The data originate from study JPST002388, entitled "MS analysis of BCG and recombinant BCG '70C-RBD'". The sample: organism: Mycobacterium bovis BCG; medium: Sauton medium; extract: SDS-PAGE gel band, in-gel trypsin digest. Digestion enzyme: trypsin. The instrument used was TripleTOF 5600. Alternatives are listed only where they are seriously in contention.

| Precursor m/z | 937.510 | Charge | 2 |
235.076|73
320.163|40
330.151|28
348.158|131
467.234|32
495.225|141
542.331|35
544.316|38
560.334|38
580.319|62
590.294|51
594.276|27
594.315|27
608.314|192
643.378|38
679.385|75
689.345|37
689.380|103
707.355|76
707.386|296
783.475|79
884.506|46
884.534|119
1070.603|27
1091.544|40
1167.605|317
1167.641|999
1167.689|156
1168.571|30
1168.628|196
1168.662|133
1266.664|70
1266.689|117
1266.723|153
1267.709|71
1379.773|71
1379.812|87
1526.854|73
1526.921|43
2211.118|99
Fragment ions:
235.08 → b2
320.16 → a3
330.15 → b3-H2O
348.16 → b3
467.23 → a4
495.23 → b4
544.32 → b5-CH4SO
580.32 → a5
590.29 → b5-H2O
608.31 → b5
643.38 → b6-CH4SO
679.39 → a6
689.38 → b6-H2O
707.39 → b6
783.48 → y7
884.53 → y8
1070.60 → y10
1091.54 → b10
1167.64 → y11
1168.63 → y11 isotope
1266.69 → y12
1267.71 → y12 isotope
1379.77 → y13
1526.85 → y14
ID: M[Oxidation]SLFIVPADTPGIEIVR (confidence 99%)
Mods: oxidation on M1
Elemental formula: C85H140N20O25S
Calculated monoisotopic mass: 1873.0019 Da
Explained intensity: 69%
Bonds covered: 8 of 16
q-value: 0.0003
Precursor neutral mass: 1873.005 Da
Order taken from the database: M1-S2, A8-D9, P11-R17